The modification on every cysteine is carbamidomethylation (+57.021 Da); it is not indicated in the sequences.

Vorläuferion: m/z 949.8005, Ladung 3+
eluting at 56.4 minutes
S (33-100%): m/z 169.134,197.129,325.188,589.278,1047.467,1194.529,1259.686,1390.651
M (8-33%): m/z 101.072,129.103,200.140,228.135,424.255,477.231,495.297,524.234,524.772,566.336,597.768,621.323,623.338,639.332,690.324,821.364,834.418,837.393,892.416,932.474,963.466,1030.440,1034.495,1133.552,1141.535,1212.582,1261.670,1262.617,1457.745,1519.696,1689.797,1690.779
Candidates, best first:
1. PVQVAAPSDHGVGIEPVFPENTENSEK	fairly high, 90%
Modified residues: none
Molecular formula: C124H191N33O44
Monoisotopic mass: 2846.3723 Da
Precursor error: +2.6 ppm
Cleavages seen: 12 of 26
Protein's organism: Homo sapiens
Assigned peaks: 101.07 Q immonium, 129.10 y(1)-18, 169.13 a(2), 197.13 b(2), 200.14 int VQ-28, 228.14 int VQ, 325.19 b(3), 424.26 b(4), 477.23 y(4), 495.30 b(5), 524.23 y(9)^2, 566.34 b(6), 597.77 y(10)^2, 821.36 y(7), 1030.44 y(9)-17, 1047.47 y(9), 1141.54 y(21)^2, 1194.53 y(10), 1212.58 y(23)^2, 1390.65 y(12), 1457.75 b(15), 1519.70 y(13), 1689.80 y(15)

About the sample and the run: Species sampled: Homo sapiens. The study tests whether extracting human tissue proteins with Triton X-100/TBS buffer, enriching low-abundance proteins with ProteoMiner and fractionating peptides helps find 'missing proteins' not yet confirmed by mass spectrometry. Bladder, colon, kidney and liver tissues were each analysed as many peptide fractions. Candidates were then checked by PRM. Sample conditions: material: liver tissue; method: LC-MS/MS, Q Exactive HF. Fragmentation by HCD.